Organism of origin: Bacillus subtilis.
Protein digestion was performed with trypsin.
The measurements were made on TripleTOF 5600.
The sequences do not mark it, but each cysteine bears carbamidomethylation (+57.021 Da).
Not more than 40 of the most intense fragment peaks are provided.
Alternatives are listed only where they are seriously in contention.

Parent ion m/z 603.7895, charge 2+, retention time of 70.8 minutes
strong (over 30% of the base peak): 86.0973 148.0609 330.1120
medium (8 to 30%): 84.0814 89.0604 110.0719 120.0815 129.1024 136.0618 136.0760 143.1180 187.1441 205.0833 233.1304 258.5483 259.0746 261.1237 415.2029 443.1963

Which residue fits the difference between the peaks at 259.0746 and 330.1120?
A residue mass of 71.0371, that of alanine (A), matches the observed gap of 71.0374.

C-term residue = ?
Glutamate [E].

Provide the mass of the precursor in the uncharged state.
In daltons, 1205.564, from (m/z − 1.00728) × 2.

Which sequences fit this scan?
#1 (pyro)-QM(ox)ALLPYVSGE: high, 99%

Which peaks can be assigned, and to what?
immonium L/I 86.0973 | immonium Y 136.0760 | y1 148.0609 | y2 205.0833 | int PY-CO 233.1304 | b2 259.0746 | int PY 261.1237 | b3 330.1120 | a4 415.2029 | b4 443.1963

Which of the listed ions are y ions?
y1 and y2.

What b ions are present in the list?
b2, b3 and b4.

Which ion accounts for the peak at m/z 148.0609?
The annotation at m/z 148.0609 is y1, which stands for the last residue (E), charge 1+.